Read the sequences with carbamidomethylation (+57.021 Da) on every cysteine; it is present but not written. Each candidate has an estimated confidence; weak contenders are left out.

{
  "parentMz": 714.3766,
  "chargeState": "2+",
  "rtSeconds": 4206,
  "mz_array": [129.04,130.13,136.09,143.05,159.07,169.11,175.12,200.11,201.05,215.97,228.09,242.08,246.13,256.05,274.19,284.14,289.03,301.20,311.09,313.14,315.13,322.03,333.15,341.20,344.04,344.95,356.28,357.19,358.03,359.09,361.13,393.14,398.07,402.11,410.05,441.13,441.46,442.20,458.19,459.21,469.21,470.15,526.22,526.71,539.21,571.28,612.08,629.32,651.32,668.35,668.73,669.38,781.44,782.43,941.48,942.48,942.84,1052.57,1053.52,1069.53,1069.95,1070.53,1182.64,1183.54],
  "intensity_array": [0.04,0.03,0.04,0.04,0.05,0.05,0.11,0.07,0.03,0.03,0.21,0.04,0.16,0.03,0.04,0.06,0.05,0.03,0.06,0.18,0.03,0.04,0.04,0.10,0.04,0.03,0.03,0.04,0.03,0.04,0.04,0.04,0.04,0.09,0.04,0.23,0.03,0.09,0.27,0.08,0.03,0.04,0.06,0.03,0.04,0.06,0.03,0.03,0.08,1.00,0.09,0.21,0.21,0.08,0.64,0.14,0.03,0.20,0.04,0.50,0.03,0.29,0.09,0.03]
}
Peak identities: 175.12 [y1+], 361.13 [y2+], 458.19 [y3+], 571.28 [y4+], 668.35 [y5+], 781.44 [y6+], 941.48 [y7+], 1069.53 [y8+], 1182.64 [y9+], 246.13 [b3+], 359.09 [b4+], 441.13 [y3-NH3+], 651.32 [y5-NH3+], 1052.57 [y8-NH3+], 228.09 [b3-H2O+], 341.20 [b4-H2O+], 469.21 [b5-H2O+], 470.15 [b5-NH3+], 629.32 [b6-H2O+], 159.07 [imm(W)], 782.43 [y6+ isotope], 942.48 [y7+ isotope], 1053.52 [y8-NH3+ isotope], 1183.54 [y9+ isotope]
Likeliest peptide: SGTIQCIPLPWR
Assignment confidence: 99%
Other possibilities: none
Chemical formula: C64H102N18O17S; Precursor error: -0.3 ppm; Matched intensity: 65%; Bonds covered: 9 of 11; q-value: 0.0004

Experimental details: Digestion enzyme: trypsin. Fragmented by HCD. The fragment scans are low resolution (about ±0.5 m/z).